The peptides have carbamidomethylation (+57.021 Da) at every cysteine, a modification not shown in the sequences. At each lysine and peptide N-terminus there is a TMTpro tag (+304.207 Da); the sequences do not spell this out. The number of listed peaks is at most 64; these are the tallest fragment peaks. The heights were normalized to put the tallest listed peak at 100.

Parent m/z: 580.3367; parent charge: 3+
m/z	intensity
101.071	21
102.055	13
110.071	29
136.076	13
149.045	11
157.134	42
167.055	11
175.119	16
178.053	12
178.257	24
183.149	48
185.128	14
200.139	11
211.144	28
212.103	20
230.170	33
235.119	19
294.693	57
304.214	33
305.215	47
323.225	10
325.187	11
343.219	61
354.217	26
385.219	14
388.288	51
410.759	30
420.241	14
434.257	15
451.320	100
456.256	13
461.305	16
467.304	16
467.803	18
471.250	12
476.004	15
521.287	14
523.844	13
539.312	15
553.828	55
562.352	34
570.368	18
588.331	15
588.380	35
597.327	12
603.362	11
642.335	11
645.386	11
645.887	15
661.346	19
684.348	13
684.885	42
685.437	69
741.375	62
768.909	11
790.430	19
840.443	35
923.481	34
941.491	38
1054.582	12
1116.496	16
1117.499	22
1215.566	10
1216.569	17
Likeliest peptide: ESYGVTLPHK, probability 0.99
Modifications: only the fixed ones
Calculated mass: 1737.9911 Da
Precursor mass error: -1.6 ppm
Backbone bonds with an ion: 9 of 9
Protein: OCIA domain-containing protein 1 (Ociad1, Q9CRD0)
Location: 210-219
Protein's organism: Mus musculus
Observed mass: 1737.988 Da
Order not shown by the fragments: none
Ion assignments: 102.06 is E immonium | 110.07 is H immonium | 136.08 is Y immonium | 294.69 is y2²⁺ | 305.22 is whole tag | 343.22 is y3²⁺ | 434.26 is b1 | 451.32 is y1 | 521.29 is b2 | 570.37 is y2-H2O | 588.38 is y2 | 684.35 is b3 | 685.44 is y3 | 741.38 is b4 | 840.44 is b5 | 923.48 is b6-H2O | 941.49 is b6 | 1054.58 is b7

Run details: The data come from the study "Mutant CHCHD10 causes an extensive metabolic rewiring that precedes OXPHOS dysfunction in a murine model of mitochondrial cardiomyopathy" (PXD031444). The specimen is from Mus musculus. The peptides result from digestion with trypsin. MS instrument: Orbitrap Fusion Lumos | fragmentation: HCD.